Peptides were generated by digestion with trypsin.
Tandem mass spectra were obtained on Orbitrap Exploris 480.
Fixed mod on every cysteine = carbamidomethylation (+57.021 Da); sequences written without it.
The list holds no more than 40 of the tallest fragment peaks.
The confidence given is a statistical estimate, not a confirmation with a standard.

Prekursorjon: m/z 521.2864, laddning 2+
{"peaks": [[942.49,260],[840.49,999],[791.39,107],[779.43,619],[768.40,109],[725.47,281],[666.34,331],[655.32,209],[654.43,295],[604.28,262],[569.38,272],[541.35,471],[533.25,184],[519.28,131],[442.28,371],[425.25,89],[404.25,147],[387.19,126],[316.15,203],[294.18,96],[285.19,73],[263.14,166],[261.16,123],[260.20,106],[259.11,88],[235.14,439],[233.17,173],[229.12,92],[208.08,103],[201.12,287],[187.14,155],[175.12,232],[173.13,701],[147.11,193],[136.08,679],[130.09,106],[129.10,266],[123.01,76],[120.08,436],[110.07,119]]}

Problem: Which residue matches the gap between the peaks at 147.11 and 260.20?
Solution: The spacing comes out at 113.09. That corresponds to leucine or isoleucine (L/I), residue mass 113.08.

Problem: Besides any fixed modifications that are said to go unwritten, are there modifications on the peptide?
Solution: None to report.

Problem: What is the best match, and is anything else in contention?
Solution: VYLFDGSIK 0.99

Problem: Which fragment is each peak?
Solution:
Y immonium 136.08
y7 779.43
a2 235.14
F immonium 120.08
y6 666.34
y1-H2O 129.10
y8 942.49
y1 147.11
b2 263.14
y4 404.25
y5 519.28
y1-NH3 130.09
y2 260.20

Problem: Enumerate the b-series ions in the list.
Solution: b2.

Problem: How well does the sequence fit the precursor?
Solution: We calculate m/z 521.2844, so the error is +3.8 ppm.

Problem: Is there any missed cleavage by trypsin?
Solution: The peptide contains none.

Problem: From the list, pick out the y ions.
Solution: y1, y2, y4, y5, y6, y7 and y8.